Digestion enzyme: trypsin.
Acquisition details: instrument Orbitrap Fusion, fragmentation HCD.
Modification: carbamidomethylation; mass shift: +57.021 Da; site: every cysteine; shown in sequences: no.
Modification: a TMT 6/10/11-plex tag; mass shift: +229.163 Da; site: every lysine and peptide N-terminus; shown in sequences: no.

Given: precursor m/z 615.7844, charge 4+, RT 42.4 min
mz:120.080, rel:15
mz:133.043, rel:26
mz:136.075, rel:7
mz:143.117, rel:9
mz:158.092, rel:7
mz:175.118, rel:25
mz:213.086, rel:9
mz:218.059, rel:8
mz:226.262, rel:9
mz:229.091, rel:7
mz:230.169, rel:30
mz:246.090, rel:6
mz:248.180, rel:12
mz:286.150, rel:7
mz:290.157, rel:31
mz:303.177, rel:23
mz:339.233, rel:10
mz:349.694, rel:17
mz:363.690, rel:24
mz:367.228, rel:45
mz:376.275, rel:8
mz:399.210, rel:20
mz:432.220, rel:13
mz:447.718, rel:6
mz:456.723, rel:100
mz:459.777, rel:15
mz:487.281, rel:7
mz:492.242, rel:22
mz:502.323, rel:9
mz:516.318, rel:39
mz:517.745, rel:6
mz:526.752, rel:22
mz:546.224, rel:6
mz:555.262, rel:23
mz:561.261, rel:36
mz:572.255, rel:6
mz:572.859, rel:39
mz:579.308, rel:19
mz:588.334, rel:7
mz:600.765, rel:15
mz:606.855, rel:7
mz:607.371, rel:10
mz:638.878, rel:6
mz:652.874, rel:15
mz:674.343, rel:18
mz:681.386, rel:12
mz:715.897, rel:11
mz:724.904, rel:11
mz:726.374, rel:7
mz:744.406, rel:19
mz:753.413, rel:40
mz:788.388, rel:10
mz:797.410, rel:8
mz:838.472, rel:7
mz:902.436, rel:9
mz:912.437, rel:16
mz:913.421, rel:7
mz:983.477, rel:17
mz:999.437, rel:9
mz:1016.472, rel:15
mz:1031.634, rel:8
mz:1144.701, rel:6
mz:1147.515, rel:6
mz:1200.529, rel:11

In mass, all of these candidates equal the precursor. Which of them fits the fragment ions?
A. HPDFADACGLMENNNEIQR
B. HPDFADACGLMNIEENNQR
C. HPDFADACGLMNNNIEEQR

The answer is C. For the b and y ions, the match counts are 18 for A, 19 for B and 23 for C.

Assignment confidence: near certain, 99%
Identified fragments:
- b6++, 456.723
- b1+, 367.228
- y4+, 561.261
- b3++, 290.157
- tag ion, 230.169
- immonium C(cam), 133.043
- y1+, 175.118
- b4++, 363.690
- y2+, 303.177
- b7++, 492.242
- b5++, 399.210
- b3+, 579.308
- y5+, 674.343
- b7+, 983.477
- b6+, 912.437
- immonium F, 120.080
- b9++, 600.765
- y8+, 1016.472
- y3+, 432.220
- b9+, 1200.529
- y6+, 788.388
- a1+, 339.233
- internal PD, 213.086
- y8-NH3+, 999.437
- y7+, 902.436
- internal CG, 218.059
- b5+, 797.410
- b4+, 726.374
- y2-NH3+, 286.150
- internal NN, 229.091
- y1-NH3+, 158.092
- b8++, 572.255
- y9+, 1147.515
- internal MN, 246.090
- b6-H2O++, 447.718